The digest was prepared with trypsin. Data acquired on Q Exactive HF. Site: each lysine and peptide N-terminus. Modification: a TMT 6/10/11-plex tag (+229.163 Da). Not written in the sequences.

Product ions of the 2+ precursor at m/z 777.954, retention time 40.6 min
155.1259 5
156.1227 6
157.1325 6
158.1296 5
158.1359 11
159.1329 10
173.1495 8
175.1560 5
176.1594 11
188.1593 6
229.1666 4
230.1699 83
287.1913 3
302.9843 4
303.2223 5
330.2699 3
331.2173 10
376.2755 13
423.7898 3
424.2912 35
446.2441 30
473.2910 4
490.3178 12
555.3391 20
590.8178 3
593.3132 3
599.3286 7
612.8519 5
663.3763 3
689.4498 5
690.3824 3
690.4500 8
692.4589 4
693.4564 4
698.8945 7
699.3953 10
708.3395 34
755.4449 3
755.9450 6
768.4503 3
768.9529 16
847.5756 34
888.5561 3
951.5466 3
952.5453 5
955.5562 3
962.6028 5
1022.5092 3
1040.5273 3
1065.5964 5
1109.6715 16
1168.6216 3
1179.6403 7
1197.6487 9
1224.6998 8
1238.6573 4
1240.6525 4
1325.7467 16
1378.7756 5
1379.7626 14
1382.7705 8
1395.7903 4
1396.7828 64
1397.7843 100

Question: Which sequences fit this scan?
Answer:
1. TDFDKNK (0.99)

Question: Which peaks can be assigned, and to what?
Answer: y1 +K at 376.28, y2 +N at 490.32, y3 +K at 847.58, y4 +D at 962.60, y5 +F at 1109.67, y5++ at 555.34, y6 +D at 1224.70, y6++ at 612.85, b1 +T at 331.22, b2 +D at 446.24, b3 +F at 593.31, b4 +D at 708.34, b5 +K at 1065.60, b6 +N at 1179.64, y2-NH3 at 473.29, a1 at 303.22, p-H2O++ at 768.95, intact tag at 230.17